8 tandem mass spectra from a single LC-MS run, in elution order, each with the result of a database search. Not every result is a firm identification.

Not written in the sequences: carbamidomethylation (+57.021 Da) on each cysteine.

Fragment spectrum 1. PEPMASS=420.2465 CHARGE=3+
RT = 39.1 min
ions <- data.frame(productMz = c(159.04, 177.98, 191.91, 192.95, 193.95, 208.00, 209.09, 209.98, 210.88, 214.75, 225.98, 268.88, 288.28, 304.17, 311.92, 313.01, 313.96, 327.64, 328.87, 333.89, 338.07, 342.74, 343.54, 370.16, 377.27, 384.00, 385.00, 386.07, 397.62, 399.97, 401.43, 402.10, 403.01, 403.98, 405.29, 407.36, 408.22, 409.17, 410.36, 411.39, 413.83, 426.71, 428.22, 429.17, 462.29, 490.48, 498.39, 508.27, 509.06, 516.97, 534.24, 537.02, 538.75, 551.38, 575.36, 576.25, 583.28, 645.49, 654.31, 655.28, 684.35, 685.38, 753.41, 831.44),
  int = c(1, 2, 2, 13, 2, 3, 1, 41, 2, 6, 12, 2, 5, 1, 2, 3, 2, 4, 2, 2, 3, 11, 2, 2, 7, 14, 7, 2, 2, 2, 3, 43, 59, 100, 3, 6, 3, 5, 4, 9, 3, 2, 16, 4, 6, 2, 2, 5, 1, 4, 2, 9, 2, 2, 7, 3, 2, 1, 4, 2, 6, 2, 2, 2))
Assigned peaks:
m/z 342.74: b_7++
m/z 411.39: y_4-NH3
m/z 428.22: y_4
m/z 429.17: y_4 isotope
m/z 537.02: y_10++
m/z 575.36: y_5
m/z 576.25: y_5 isotope
m/z 684.35: b_7
m/z 685.38: b_7 isotope
m/z 831.44: b_8
Ranking:
  SVKAGLQFPVGR (prob. 0.55)
  anything else (prob. 0.45)

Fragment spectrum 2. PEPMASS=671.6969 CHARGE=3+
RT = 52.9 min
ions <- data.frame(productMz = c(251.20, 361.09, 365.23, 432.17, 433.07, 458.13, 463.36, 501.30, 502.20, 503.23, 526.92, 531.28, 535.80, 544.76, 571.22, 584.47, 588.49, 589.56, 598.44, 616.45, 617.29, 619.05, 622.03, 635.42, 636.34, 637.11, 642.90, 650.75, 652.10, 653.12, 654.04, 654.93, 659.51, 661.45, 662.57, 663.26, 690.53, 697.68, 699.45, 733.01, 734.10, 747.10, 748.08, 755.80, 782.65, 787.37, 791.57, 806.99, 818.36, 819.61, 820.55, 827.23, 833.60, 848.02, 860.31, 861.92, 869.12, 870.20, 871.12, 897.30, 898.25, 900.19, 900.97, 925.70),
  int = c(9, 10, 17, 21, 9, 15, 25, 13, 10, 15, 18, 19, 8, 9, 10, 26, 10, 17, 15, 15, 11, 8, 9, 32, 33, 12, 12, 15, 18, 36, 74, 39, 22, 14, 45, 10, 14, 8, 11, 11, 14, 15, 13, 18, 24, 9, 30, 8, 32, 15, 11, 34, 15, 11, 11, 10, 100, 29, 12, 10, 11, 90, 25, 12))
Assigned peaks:
m/z 361.09: y_3
m/z 432.17: y_4
m/z 463.36: y_9++
m/z 503.23: y_5
m/z 544.76: b_10++
m/z 616.45: y_6
m/z 642.90: b_12++
m/z 699.45: b_13++
m/z 791.57: b_15++
m/z 827.23: b_16++
m/z 900.19: y_17++
Ranking:
  TITGFQTHTTPVLLAAGER (prob. 0.98)
Precursor error: -0.1 ppm

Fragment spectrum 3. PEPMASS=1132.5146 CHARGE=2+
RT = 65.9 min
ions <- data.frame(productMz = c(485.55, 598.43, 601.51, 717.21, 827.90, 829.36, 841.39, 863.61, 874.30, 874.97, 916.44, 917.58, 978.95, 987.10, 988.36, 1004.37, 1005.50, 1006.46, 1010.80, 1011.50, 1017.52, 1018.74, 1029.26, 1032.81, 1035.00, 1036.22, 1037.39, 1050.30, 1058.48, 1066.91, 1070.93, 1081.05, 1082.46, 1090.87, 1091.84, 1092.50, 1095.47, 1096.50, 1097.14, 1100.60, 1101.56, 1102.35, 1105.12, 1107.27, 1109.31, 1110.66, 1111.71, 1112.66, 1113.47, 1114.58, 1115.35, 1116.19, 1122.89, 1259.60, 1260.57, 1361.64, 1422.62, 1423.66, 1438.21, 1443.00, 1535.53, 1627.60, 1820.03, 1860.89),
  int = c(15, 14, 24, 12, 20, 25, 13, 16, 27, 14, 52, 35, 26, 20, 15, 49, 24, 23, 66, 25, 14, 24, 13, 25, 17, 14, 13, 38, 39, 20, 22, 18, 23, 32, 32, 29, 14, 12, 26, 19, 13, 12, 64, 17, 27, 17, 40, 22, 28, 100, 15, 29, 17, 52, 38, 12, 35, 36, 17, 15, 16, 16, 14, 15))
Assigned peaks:
m/z 601.51: y_6
m/z 841.39: b_7
m/z 916.44: y_9
m/z 917.58: y_9 isotope
m/z 1004.37: b_8
m/z 1005.50: b_8 isotope
m/z 1010.80: y_18++
m/z 1122.89: parent-H2O++
m/z 1259.60: y_12
m/z 1260.57: y_12 isotope
m/z 1422.62: y_13
m/z 1423.66: y_13 isotope
m/z 1535.53: y_14
m/z 1860.89: b_16
Ranking:
  NEPEEELYMPDTVDVVGGNR with an M+1 precursor (prob. 0.85)
  anything else (prob. 0.15)

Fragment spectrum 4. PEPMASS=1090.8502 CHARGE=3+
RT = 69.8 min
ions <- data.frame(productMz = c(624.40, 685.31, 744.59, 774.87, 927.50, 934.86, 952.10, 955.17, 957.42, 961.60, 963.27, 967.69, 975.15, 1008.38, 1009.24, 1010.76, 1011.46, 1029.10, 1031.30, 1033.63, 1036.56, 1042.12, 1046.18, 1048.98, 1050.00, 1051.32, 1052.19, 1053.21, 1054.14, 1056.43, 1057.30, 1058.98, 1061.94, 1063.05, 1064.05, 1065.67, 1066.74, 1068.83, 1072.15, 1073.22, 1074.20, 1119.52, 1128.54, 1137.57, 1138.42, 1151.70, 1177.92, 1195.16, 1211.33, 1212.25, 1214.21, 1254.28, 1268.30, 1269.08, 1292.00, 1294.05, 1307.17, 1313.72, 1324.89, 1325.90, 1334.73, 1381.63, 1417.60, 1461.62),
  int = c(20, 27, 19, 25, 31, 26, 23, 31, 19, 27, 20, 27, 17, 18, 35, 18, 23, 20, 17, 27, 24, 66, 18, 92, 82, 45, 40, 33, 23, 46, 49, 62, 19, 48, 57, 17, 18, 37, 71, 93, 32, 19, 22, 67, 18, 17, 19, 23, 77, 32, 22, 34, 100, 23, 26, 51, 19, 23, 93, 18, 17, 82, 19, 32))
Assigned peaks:
m/z 624.40: y_13++
m/z 685.31: y_7
m/z 1008.38: y_20++
m/z 1029.10: y_29+++
m/z 1137.57: y_23++
m/z 1211.33: y_24++
m/z 1268.30: y_25++
m/z 1294.05: b_24++
m/z 1324.89: y_26++
m/z 1334.73: y_14
m/z 1381.63: y_27++
m/z 1461.62: y_28++
Ranking:
  DAYCLLNFGDSITTDHISPAGSIHPDSPAAK (prob. 0.90)
Precursor error: -0.3 ppm

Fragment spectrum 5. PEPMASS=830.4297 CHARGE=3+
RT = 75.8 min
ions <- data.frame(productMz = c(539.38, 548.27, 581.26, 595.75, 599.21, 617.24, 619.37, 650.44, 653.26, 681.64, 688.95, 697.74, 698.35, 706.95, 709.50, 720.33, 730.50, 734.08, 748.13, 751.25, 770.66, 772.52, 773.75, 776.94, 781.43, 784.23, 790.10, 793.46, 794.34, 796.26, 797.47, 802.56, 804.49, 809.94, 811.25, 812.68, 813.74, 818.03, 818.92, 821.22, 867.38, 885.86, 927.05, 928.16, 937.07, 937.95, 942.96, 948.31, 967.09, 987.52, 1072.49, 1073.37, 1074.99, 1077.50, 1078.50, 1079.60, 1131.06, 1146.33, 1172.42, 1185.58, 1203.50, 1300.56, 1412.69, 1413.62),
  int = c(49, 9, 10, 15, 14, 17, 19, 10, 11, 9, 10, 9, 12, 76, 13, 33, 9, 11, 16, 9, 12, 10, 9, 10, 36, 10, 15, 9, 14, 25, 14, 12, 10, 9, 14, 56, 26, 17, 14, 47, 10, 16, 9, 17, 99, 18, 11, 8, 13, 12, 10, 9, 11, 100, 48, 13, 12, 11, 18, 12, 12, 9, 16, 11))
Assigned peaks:
m/z 539.38: y_11++
m/z 548.27: y_6
m/z 595.75: y_12++
m/z 617.24: b_6
m/z 619.37: y_7
m/z 650.44: b_12++
m/z 706.95: b_13++
m/z 709.50: y_14++
m/z 720.33: y_8
m/z 937.07: y_18++
m/z 987.52: y_19++
m/z 1072.49: b_10
m/z 1074.99: y_21++
m/z 1077.50: y_11
m/z 1078.50: y_11 isotope
m/z 1131.06: y_22++
m/z 1185.58: b_11
m/z 1412.69: b_13
m/z 1413.62: b_13 isotope
Ranking:
  VELSSTPQTEINLPFITADASGAK (prob. 0.99)
Precursor error: -1.0 ppm

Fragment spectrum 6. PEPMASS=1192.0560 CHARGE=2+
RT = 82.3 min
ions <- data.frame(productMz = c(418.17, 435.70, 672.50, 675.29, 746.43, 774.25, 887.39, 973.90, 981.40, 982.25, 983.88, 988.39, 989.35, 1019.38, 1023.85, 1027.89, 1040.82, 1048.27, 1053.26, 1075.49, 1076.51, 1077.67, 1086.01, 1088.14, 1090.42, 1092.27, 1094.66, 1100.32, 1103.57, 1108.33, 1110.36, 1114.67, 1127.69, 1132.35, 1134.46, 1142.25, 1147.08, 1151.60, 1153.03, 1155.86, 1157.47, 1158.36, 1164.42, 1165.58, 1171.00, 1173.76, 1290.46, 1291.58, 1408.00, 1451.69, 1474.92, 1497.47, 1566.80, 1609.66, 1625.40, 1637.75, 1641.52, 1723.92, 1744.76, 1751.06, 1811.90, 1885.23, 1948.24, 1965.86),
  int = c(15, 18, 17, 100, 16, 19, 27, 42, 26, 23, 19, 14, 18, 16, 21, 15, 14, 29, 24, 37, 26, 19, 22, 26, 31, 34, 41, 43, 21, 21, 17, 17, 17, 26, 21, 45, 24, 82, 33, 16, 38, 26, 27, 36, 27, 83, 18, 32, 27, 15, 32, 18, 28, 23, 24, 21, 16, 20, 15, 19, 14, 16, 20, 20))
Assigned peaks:
m/z 418.17: y_4
m/z 675.29: y_7
m/z 746.43: b_7
m/z 774.25: y_8
m/z 887.39: y_9
m/z 988.39: y_10
m/z 1019.38: a_10
m/z 1075.49: y_11
m/z 1076.51: y_11 isotope
m/z 1092.27: y_21++
m/z 1127.69: y_22++
m/z 1290.46: b_12-H2O
m/z 1451.69: y_14
m/z 1566.80: y_15
m/z 1609.66: b_15
m/z 1637.75: y_16
m/z 1965.86: b_19
Ranking:
  EASDMVLADDNFSTIVSAVGEGR (prob. 0.99)
Precursor error: -1.5 ppm

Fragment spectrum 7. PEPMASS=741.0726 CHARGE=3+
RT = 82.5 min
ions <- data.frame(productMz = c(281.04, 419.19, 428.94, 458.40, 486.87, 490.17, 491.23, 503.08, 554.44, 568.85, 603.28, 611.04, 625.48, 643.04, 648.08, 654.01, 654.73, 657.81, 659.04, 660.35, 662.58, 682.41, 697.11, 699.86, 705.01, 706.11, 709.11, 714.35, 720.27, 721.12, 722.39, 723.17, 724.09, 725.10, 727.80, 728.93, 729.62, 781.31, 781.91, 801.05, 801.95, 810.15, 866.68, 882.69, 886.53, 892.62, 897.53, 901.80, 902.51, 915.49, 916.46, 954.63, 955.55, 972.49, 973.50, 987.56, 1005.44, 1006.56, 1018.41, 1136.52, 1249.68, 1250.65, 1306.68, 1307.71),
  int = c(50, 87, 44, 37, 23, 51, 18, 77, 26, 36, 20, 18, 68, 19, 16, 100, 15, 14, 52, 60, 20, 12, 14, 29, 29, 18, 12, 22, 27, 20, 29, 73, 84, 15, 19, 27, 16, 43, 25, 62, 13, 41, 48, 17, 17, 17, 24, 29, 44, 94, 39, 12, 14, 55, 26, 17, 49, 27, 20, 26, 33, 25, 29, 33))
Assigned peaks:
m/z 419.19: y_3
m/z 458.40: y_9++
m/z 486.87: y_10++
m/z 490.17: y_4
m/z 491.23: y_4 isotope
m/z 568.85: b_11++
m/z 603.28: y_5
m/z 625.48: b_12++
m/z 654.01: b_13++
m/z 660.35: y_6
m/z 682.41: b_7
m/z 781.31: b_16++
m/z 801.05: b_17-H2O++
m/z 810.15: b_17++
m/z 866.68: b_18++
m/z 897.53: y_9-H2O
m/z 915.49: y_9
m/z 916.46: y_9 isotope
m/z 955.55: y_10-NH3
m/z 972.49: y_10
m/z 973.50: y_10 isotope
m/z 987.56: b_10-H2O
m/z 1005.44: b_10
m/z 1006.56: b_10 isotope
m/z 1136.52: b_11
m/z 1249.68: b_12
m/z 1250.65: b_12 isotope
m/z 1306.68: b_13
Ranking:
  LPADPSTPIIMIGPGTGLAPFR (prob. 0.99)
Precursor error: -0.8 ppm

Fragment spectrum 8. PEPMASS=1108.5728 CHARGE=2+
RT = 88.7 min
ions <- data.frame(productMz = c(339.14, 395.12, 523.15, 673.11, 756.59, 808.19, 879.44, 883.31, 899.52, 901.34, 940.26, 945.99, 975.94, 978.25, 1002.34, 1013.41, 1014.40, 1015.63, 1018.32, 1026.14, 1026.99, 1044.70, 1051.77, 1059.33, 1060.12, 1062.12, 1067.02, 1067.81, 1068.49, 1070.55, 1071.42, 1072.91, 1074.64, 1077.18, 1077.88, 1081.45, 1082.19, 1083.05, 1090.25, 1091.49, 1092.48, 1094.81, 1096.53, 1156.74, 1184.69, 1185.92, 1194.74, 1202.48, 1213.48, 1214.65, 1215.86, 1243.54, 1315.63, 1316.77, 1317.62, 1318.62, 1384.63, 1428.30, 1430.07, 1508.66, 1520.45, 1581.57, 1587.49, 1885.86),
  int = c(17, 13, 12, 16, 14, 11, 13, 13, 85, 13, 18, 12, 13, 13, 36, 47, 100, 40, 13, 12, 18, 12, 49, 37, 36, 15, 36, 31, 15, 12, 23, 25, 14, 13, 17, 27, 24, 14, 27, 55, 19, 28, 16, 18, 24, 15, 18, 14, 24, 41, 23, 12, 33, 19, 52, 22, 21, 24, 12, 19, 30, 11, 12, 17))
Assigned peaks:
m/z 883.31: b_8-H2O
m/z 899.52: y_9
m/z 901.34: b_8
m/z 1002.34: b_9
m/z 1014.40: y_10
m/z 1051.77: y_20++
m/z 1071.42: b_10-H2O
m/z 1202.48: b_11
m/z 1214.65: y_12
m/z 1315.63: y_13
m/z 1316.77: y_13 isotope
m/z 1317.62: b_12
m/z 1318.62: b_12 isotope
m/z 1885.86: b_18
Ranking:
  LDELGEMITSLDPGDSIVIAK (prob. 0.90)
Precursor error: +0.8 ppm

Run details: Proteins were subjected to digestion with trypsin. Fragment ions were generated by CID. The fragment scans are low resolution (about ±0.5 m/z).